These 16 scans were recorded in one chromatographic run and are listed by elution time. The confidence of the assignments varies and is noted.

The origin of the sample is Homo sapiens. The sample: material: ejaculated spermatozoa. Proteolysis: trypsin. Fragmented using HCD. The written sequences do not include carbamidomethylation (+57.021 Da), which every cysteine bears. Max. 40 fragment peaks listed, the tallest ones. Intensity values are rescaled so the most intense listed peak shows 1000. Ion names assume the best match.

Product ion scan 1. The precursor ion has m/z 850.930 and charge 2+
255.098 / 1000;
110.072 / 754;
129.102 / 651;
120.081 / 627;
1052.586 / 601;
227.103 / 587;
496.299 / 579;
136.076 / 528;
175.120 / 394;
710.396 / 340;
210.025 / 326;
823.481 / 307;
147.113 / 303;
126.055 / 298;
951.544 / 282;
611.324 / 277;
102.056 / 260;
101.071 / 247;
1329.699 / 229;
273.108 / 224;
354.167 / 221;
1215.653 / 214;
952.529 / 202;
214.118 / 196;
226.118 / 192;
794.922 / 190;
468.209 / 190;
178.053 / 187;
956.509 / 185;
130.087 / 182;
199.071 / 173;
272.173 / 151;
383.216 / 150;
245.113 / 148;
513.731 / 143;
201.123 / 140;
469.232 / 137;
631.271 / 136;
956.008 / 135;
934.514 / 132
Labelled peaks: 175.120 is y1 +R, 383.216 is y3 +HA, 496.299 is y4 +L, 611.324 is y5 +D, 710.396 is y6 +V, 823.481 is y7 +L, 951.544 is y8 +Q, 1052.586 is y9 +T, 1215.653 is y10 +Y, 1329.699 is y11 +N, 273.108 is b2 +(+42.01)-TE, 934.514 is y8-NH3, 255.098 is b2-H2O, 354.167 is b3-H2O, 468.209 is b4-H2O, 631.271 is b5-H2O, 245.113 is a2, 214.118 is internal VN, 101.071 is immonium Q, 102.056 is immonium E, 110.072 is immonium H, 136.076 is immonium Y
Proposed sequence: (+42.01)-TEVNYTQLVDLHAR
Posterior probability: 90%
Modified residues: acetylation on the N-terminus | Protein: Phospholipid hydroperoxide glutathione peroxidase GPX4 (GPX4, P36969) | Residues: 76-89 | Residues the ladder does not order: T1-E2, H12-A13

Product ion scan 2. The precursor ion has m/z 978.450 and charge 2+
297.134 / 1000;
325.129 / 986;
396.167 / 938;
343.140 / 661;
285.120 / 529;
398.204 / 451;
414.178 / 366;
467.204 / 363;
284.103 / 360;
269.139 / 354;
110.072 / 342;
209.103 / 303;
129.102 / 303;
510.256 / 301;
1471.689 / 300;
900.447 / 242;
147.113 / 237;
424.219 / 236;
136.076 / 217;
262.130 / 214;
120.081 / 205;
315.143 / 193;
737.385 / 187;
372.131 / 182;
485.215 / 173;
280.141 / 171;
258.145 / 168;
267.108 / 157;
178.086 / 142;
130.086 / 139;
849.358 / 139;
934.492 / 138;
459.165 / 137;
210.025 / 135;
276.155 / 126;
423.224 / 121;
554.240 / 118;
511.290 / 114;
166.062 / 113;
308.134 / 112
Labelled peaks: 147.113 is y1 +K, 276.155 is y2 +E, 423.224 is y3 +F, 510.256 is y4 +S, 737.385 is y6 +NI, 900.447 is y7 +Y, 1471.689 is y12, 343.140 is b2 +(+42.01)-YH, 414.178 is b3 +A, 485.215 is b4 +A, 129.102 is y1-H2O, 130.086 is y1-NH3, 258.145 is y2-H2O, 325.129 is b2-H2O, 396.167 is b3-H2O, 467.204 is b4-H2O, 178.086 is a1, 315.143 is a2, 209.103 is internal HA, 280.141 is internal HAA, 372.131 is internal PCN, 459.165 is internal PCNS, 110.072 is immonium H, 120.081 is immonium F, 136.076 is immonium Y
Proposed sequence: (+42.01)-YHAAPCNSIYNISFEK
Posterior probability: 99%
Modified residues: acetylation on the N-terminus | Protein: Zona pellucida-binding protein 1 (ZPBP, Q9BS86) | Residues: 177-192 | Residues the ladder does not order: Y1-H2, P5-I9, N11-I12

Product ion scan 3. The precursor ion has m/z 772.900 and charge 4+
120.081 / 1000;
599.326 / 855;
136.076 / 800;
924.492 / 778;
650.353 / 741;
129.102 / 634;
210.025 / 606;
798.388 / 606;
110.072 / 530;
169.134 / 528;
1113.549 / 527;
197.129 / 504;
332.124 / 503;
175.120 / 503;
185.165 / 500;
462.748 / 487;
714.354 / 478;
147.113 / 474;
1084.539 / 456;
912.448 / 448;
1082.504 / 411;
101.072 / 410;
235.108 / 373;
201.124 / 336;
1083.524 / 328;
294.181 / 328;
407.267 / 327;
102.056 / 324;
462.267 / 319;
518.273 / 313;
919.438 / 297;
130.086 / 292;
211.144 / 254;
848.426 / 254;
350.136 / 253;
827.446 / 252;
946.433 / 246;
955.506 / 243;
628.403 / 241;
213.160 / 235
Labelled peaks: 175.120 is y1 +R, 462.267 is y4 +SSL, 599.326 is y5 +H, 714.354 is y6 +D, 827.446 is y7 +L, 924.492 is y8 +P, 462.748 is y8++, 1113.549 is y19++, 213.160 is b2 +VI, 407.267 is b4 +PP, 518.273 is y9-NH3++, 185.165 is a2, 294.181 is internal PPV, 332.124 is internal FSD-H2O, 350.136 is internal FSD, 101.072 is immonium Q, 102.056 is immonium E, 110.072 is immonium H, 120.081 is immonium F
Proposed sequence: VIPPVLGADPFSDRLDDVEQPLDHSSLR selected as M+1
Posterior probability: 90%
Modified residues: none | Protein: Coiled-coil domain-containing protein 63 (CCDC63, Q8NA47) | Residues: 499-526 | Residues the ladder does not order: V1-I2, V5-D9, P10-Q20, S25-L27

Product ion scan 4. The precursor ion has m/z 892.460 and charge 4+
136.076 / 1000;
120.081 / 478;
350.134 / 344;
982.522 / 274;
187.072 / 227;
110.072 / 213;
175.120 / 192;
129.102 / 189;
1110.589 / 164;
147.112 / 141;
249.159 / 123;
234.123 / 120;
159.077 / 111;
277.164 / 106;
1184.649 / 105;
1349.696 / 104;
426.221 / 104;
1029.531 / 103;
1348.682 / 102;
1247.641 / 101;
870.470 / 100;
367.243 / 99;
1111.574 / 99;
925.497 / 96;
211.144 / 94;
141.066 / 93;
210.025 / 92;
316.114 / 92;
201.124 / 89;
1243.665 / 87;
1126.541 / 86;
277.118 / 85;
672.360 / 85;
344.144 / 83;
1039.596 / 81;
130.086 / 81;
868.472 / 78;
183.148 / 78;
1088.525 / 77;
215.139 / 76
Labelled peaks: 175.120 is y1 +R, 426.221 is y3 +NH, 672.360 is y5 +FV, 868.472 is y7 +PV, 925.497 is y8 +G, 982.522 is y9 +G, 1110.589 is y10 +Q, 1247.641 is y11 +H, 1348.682 is y12 +T, 187.072 is b2 +GE, 350.134 is b3 +Y, 1039.596 is b9, 1349.696 is b24++, 159.077 is a2, 183.148 is internal LP-CO, 201.124 is internal VT, 211.144 is internal LP, 277.118 is internal FE, 367.243 is internal PLR, 110.072 is immonium H, 120.081 is immonium F, 136.076 is immonium Y
Proposed sequence: GEYLPLRPLPMFESNFVQVTHQGGPVFVNHR selected as M+1
Posterior probability: 85%
Modified residues: none | Protein: Golgi-associated RAB2 interactor protein 5B (GARIN5B, Q8N5Q1) | Residues: 33-63 | Residues the ladder does not order: G1-E2, L4-L9, P10-V19, P25-V26, F27-V28, N29-H30

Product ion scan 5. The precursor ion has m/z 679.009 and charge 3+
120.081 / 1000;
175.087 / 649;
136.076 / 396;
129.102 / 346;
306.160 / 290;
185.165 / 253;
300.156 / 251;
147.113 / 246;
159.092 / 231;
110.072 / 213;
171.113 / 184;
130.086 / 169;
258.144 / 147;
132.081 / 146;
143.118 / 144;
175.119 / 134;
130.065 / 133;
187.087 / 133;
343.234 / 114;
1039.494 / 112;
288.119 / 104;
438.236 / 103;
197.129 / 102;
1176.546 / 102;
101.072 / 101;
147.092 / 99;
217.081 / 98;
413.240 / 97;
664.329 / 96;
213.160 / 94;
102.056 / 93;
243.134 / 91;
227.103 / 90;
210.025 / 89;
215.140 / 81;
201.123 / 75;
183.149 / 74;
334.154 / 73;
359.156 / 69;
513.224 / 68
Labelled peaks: 147.113 is y1 +K, 438.236 is y3 +YQ, 664.329 is y5 +PE, 1039.494 is y8 +FNN, 1176.546 is y9 +H, 334.154 is b2 +FW, 129.102 is y1-H2O, 130.086 is y1-NH3, 258.144 is y2-NH3, 306.160 is a2, 143.118 is internal GL-CO, 171.113 is internal GL, 215.140 is internal LE-CO, 227.103 is internal PE, 243.134 is internal LE, 300.156 is internal GLE, 413.240 is internal GLEI, 513.224 is internal HFNN, 101.072 is immonium Q, 102.056 is immonium E, 110.072 is immonium H, 120.081 is immonium F, 136.076 is immonium Y, 159.092 is immonium W
Proposed sequence: FWGLEIIHFNNPEYQK
Posterior probability: 90%
Modified residues: none | Protein: Ataxin-3-like protein (ATXN3L, Q9H3M9) | Residues: 86-101 | Residues the ladder does not order: F1-W2, G3-I7, F9-N11, P12-E13, Y14-Q15

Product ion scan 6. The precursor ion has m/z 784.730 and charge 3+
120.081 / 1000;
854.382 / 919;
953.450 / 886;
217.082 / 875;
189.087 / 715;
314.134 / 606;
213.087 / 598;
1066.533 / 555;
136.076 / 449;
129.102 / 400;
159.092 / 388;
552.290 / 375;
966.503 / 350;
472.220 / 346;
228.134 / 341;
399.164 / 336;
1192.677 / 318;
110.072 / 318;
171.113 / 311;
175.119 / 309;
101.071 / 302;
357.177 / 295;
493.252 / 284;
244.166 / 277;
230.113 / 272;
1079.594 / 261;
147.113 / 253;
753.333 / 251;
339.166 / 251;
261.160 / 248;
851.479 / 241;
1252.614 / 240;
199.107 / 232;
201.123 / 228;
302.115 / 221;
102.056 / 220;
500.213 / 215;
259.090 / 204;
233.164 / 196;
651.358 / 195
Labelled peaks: 147.113 is y1 +K, 244.166 is y2 +P, 552.290 is y5 +HGN, 651.358 is y6 +V, 851.479 is y8 +SL, 966.503 is y9 +D, 1079.594 is y10 +L, 1192.677 is y11 +L, 217.082 is b2 +SE, 129.102 is y1-H2O, 189.087 is a2, 339.166 is internal EVQ-H2O, 357.177 is internal EVQ, 101.071 is immonium Q, 102.056 is immonium E, 110.072 is immonium H
Proposed sequence: SEETQEEVQVLLDSLVHGNPK selected as M+1
Posterior probability: 90%
Modified residues: none | Protein: Armadillo-like helical domain containing protein 1 (ARMH1, Q6PIY5) | Residues: 161-181 | Residues the ladder does not order: S1-E2, E3-V10, S14-L15, H17-N19

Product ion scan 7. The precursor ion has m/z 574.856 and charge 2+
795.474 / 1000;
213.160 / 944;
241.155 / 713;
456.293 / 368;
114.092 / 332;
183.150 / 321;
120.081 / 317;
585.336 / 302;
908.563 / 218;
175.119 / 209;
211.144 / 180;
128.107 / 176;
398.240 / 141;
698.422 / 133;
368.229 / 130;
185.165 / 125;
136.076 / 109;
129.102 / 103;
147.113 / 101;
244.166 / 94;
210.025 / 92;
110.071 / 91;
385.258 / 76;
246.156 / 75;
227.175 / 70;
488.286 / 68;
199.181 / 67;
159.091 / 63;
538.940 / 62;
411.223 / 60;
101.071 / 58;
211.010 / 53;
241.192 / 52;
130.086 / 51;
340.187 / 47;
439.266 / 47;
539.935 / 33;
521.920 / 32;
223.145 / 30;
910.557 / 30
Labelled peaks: 175.119 is y1 +R, 385.258 is y3 +PI, 456.293 is y4 +A, 585.336 is y5 +E, 698.422 is y6 +I, 795.474 is y7 +P, 398.240 is y7++, 908.563 is y8 +L, 241.155 is b2 +(+42.01)-VV, 368.229 is y3-NH3, 439.266 is y4-NH3, 223.145 is b2-H2O, 114.092 is a1, 213.160 is a2, 183.150 is internal LP-CO, 211.144 is internal LP, 340.187 is internal PIE, 411.223 is internal PIEA
Proposed sequence: (+42.01)-VVLPIEAPIR
Posterior probability: 99%
Modified residues: acetylation on the N-terminus | Protein: Cytochrome c oxidase subunit 2 (MT-CO2, P00403) | Residues: 142-151 | Residues the ladder does not order: V1-V2, P8-I9

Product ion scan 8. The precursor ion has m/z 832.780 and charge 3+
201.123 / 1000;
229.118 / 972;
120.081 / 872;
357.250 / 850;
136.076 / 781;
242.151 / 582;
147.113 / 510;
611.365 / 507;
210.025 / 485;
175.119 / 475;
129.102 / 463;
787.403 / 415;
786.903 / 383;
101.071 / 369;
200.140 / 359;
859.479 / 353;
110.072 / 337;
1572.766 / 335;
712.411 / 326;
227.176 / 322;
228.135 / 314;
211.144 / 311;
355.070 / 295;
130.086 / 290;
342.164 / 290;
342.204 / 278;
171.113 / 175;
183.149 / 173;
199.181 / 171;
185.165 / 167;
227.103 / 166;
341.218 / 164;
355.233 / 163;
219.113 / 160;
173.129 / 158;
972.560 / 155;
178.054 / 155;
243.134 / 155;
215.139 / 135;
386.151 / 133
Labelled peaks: 147.113 is y1 +K, 611.365 is y5, 712.411 is y6 +T, 859.479 is y7 +F, 972.560 is y8 +L, 786.903 is y13++, 229.118 is b2 +DL, 342.204 is b3 +L, 129.102 is y1-H2O, 130.086 is y1-NH3, 201.123 is a2, 199.181 is internal LL-CO, 227.103 is internal EP, 227.176 is internal LL, 242.151 is internal LQ, 355.233 is internal LLQ, 386.151 is internal PCQ, 101.071 is immonium Q, 120.081 is immonium F, 787.403 is y13++ isotope
Proposed sequence: DLLQLLVEPCQSQLFTPNRPK
Posterior probability: 90%
Modified residues: only the fixed ones | Protein: Cyclic nucleotide-binding domain-containing protein 2 (CNBD2, Q96M20) | Residues: 500-520 | Residues the ladder does not order: D1-L2, Q4-E8, P9-Q13, P17-P20

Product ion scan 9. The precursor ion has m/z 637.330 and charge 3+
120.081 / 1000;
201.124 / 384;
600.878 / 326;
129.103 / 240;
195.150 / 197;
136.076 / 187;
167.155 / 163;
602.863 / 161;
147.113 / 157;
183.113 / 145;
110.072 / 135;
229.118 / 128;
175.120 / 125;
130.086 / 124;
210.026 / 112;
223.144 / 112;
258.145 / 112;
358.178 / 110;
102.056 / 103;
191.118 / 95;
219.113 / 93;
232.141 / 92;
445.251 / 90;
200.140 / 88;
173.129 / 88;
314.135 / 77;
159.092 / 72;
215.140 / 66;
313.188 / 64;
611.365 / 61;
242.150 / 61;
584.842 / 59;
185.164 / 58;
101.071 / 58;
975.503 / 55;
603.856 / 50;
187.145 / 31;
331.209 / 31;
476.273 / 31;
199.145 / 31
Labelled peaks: 147.113 is y1 +K, 476.273 is y4 +SLQ(+0.98), 229.118 is b2 +EV, 129.103 is y1-H2O, 130.086 is y1-NH3, 258.145 is y2-H2O, 358.178 is b3-H2O, 102.056 is a1, 201.124 is a2, 191.118 is internal FA-CO, 219.113 is internal FA, 242.150 is internal QL, 101.071 is immonium Q, 110.072 is immonium H, 120.081 is immonium F
Proposed sequence: EVFAFFSHQLLDSLQ(+0.98)K
Posterior probability: 45%
Runners-up: EVFAFFSHQ(+0.98)LLDSLQK - 10%
The fragments leave the site open.

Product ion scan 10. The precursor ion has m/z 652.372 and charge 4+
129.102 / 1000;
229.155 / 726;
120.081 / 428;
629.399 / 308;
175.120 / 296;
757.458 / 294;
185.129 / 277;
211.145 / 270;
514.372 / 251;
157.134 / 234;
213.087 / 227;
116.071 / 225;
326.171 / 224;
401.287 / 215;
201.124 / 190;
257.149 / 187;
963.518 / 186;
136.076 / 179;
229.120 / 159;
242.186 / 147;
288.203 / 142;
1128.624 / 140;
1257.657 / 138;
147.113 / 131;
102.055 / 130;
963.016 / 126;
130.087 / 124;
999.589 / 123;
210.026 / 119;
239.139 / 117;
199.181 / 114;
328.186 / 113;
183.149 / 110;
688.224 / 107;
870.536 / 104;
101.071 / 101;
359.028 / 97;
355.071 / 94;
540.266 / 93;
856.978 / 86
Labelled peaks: 175.120 is y1 +R, 288.203 is y2 +L, 401.287 is y3 +I, 514.372 is y4 +I, 629.399 is y5 +D, 757.458 is y6 +Q, 870.536 is y7 +I, 999.589 is y8 +E, 1128.624 is y9 +E, 1257.657 is y10 +E, 856.978 is y14++, 963.016 is y16++ +PD, 257.149 is b2 +(+42.01)-TL, 328.186 is b3 +A, 239.139 is b2-H2O, 116.071 is a1, 229.155 is a2, 157.134 is internal LA-CO, 185.129 is internal LA, 201.124 is internal DI-CO, 213.087 is internal PD, 229.120 is internal DI, 242.186 is internal IK, 326.171 is internal PDI, 540.266 is internal PDIVD, 101.071 is immonium Q, 102.055 is immonium E, 963.518 is y16++ isotope
Proposed sequence: (+42.01)-TLAIIKPDIVDKEEEIQDIILR
Posterior probability: 99%
Modified residues: acetylation on the N-terminus | Protein: Nucleoside diphosphate kinase homolog 5 (NME5, P56597) | Residues: 15-36 | Residues the ladder does not order: T1-L2, I4-K6, P7-D8, I9-K12

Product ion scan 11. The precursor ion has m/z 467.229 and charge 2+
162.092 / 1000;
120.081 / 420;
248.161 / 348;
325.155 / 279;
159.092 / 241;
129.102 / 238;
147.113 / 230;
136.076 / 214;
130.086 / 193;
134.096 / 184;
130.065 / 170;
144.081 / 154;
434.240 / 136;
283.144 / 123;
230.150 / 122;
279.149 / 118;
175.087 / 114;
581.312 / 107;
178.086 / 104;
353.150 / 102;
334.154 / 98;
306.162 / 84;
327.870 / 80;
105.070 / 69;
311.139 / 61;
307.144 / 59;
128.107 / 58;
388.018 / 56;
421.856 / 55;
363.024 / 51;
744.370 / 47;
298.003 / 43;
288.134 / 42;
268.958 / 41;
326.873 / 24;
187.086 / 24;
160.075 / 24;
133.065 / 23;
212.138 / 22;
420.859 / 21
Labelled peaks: 147.113 is y1 +K, 248.161 is y2 +T, 434.240 is y3 +W, 581.312 is y4 +F, 744.370 is y5 +Y, 353.150 is b2 +(+42.01)-FY, 129.102 is y1-H2O, 130.086 is y1-NH3, 230.150 is y2-H2O, 162.092 is a1, 325.155 is a2, 283.144 is internal YF-CO, 288.134 is internal WT, 306.162 is internal FW-CO, 311.139 is internal YF, 334.154 is internal FW, 120.081 is immonium F, 136.076 is immonium Y, 159.092 is immonium W
Proposed sequence: (+42.01)-FYFWTK
Posterior probability: 99%
Modified residues: acetylation on the N-terminus | Protein: NADH dehydrogenase [ubiquinone] 1 alpha subcomplex subunit 8 (NDUFA8, P51970) | Residues: 167-172 | Residues the ladder does not order: none

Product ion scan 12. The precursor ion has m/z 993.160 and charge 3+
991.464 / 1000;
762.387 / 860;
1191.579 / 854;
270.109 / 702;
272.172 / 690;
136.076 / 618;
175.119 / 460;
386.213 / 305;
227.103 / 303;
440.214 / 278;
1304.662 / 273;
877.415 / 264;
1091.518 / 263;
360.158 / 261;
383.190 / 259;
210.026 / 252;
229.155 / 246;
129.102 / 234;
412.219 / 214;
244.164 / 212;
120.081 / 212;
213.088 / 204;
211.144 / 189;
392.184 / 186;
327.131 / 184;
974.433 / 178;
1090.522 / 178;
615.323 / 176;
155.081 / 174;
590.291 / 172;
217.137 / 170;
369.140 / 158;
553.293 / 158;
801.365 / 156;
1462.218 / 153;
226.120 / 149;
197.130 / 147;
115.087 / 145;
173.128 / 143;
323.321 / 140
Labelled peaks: 175.119 is y1 +R, 272.172 is y2 +P, 386.213 is y3 +N, 615.323 is y5 +TQ, 762.387 is y6 +F, 877.415 is y7 +D, 991.464 is y8 +N, 1090.522 is y9 +V, 1191.579 is y10 +T, 1304.662 is y11 +I, 360.158 is b3 +MLN(+0.98), 974.433 is y8-NH3, 217.137 is a2, 155.081 is internal GP, 213.088 is internal PD, 270.109 is internal GPD, 327.131 is internal GPDG, 383.190 is internal IGPD, 392.184 is internal LN(+0.98)Y, 120.081 is immonium F, 136.076 is immonium Y
Proposed sequence: MLN(+0.98)YIEQEVIGPDGLITVNDFTQNPR
Posterior probability: 85%
Modified residues: deamidation on N3 | Protein: Ropporin-1B (ROPN1B, Q9BZX4) | Residues: 183-208 | Residues the ladder does not order: M1-N3, Y4-L15, T22-Q23

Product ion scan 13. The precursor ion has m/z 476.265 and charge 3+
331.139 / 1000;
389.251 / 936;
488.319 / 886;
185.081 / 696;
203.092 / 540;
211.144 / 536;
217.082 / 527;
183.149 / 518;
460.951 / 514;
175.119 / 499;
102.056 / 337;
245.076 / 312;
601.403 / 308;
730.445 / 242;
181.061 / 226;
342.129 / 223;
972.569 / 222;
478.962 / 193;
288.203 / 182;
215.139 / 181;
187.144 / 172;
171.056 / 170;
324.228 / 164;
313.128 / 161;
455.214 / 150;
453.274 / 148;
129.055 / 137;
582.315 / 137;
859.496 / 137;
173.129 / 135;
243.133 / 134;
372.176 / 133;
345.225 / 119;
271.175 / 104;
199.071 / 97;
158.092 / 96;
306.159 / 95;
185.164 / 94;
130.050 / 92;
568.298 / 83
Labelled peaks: 175.119 is y1 +R, 288.203 is y2 +L, 389.251 is y3 +T, 488.319 is y4 +V, 601.403 is y5 +L, 730.445 is y6 +E, 859.496 is y7 +E, 972.569 is y8 +L, 245.076 is b2 +DE, 342.129 is b3 +P, 455.214 is b4 +L, 568.298 is b5 +L, 158.092 is y1-NH3, 271.175 is y2-NH3, 217.082 is a2, 183.149 is internal PL-CO, 187.144 is internal TL-CO, 211.144 is internal PL, 215.139 is internal TL, 243.133 is internal LE, 324.228 is internal PLL, 372.176 is internal LEE, 453.274 is internal EPLL, 582.315 is internal PLLEE, 102.056 is immonium E
Proposed sequence: DEPLLEELVTLR
Posterior probability: 99%
Modified residues: none | Protein: Izumo sperm-egg fusion protein 2 (IZUMO2, Q6UXV1) | Residues: 103-114 | Residues the ladder does not order: D1-E2

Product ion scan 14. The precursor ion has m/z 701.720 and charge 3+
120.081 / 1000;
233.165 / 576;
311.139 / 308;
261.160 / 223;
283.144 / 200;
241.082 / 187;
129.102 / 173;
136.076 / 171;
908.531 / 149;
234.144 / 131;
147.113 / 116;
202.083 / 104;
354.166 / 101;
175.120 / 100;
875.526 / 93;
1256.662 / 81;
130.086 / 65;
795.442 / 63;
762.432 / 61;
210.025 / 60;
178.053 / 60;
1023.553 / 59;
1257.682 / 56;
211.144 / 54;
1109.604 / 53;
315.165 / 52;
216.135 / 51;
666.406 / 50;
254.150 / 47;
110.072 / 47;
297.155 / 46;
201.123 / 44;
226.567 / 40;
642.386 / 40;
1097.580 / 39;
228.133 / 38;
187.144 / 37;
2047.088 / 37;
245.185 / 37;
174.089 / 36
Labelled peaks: 147.113 is y1 +K, 234.144 is y2 +S, 762.432 is y7, 875.526 is y8 +I, 1109.604 is y10 +SF, 261.160 is b2 +FL, 129.102 is y1-H2O, 130.086 is y1-NH3, 216.135 is y2-H2O, 233.165 is a2, 201.123 is internal SL, 120.081 is immonium F
Proposed sequence: FLN(+0.98)SLGTIFSFISKDVVSK
Posterior probability: 65%
Runners-up: FLNSLGTIFSFISKDVVSK selected as M+1 - 25%
The 1 Da shift has two readings: isotope or deamidation.
Protein: Ceramide-1-phosphate transfer protein (CPTP, Q5TA50) | Residues: 42-60

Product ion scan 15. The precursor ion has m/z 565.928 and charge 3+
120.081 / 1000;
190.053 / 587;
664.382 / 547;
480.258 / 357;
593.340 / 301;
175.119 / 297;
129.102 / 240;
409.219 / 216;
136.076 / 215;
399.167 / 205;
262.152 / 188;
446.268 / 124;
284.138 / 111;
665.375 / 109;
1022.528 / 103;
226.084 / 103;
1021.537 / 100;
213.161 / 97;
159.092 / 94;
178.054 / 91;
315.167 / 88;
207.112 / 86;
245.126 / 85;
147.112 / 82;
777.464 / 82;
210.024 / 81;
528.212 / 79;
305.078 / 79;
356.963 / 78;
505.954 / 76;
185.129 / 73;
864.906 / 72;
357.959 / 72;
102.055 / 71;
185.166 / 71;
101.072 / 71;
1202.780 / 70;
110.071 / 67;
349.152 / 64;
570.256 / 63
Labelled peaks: 175.119 is y1 +R, 262.152 is y2 +S, 409.219 is y3 +F, 480.258 is y4 +A, 593.340 is y5 +L, 664.382 is y6 +A, 777.464 is y7 +L, 1021.537 is y9 +DE, 190.053 is b1 +(+42.01)-M(+15.99), 305.078 is b2 +D, 245.126 is y2-NH3, 185.129 is internal LA, 284.138 is internal PW, 399.167 is internal PWD, 528.212 is internal PWDE, 102.055 is immonium E, 120.081 is immonium F, 159.092 is immonium W
Proposed sequence: (+42.01)-M(+15.99)DSPWDELALAFSR
Posterior probability: 99%
Modified residues: acetylation on the N-terminus and oxidation on M1 | Protein: Trimeric intracellular cation channel type B (TMEM38B, Q9NVV0) | Residues: 1-14 | Residues the ladder does not order: S3-W5, D6-E7

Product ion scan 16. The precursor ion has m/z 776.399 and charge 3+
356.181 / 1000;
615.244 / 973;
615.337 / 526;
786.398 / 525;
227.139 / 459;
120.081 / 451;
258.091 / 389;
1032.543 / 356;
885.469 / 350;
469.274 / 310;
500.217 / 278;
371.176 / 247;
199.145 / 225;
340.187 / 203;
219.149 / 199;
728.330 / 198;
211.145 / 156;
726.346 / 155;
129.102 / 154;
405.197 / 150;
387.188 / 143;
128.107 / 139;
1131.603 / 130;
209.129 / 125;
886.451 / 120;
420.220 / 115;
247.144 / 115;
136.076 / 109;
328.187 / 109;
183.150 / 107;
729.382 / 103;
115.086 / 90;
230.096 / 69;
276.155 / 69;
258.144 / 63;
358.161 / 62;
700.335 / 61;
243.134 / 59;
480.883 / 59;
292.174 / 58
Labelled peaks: 276.155 is y2 +EK, 405.197 is y3 +E, 615.337 is y5 +PL, 729.382 is y6 +N, 786.398 is y7 +G, 885.469 is y8 +V, 1032.543 is y9 +F, 1131.603 is y10 +V, 227.139 is b2 +(+42.01)-LA, 356.181 is b3 +E, 726.346 is b6 +LPC, 129.102 is y1-H2O, 258.144 is y2-H2O, 387.188 is y3-H2O, 209.129 is b2-H2O, 128.107 is a1, 199.145 is a2, 328.187 is a3, 183.150 is internal LP-CO, 211.145 is internal LP, 219.149 is internal VF-CO, 230.096 is internal PC-CO, 243.134 is internal EL, 247.144 is internal VF, 258.091 is internal PC, 340.187 is internal ELP, 358.161 is internal LED, 371.176 is internal LPC, 500.217 is internal ELPC, 615.244 is internal PCLED, 728.330 is internal PCLEDL, 120.081 is immonium F
Proposed sequence: (+42.01)-LAELPCLEDLVFVGNPLEEK
Posterior probability: 99%
Modified residues: acetylation on the N-terminus | Protein: Dynein axonemal light chain 1 (DNAL1, Q4LDG9) | Residues: 136-155 | Residues the ladder does not order: L1-A2, L4-C6, L7-L10, P16-L17, E19-K20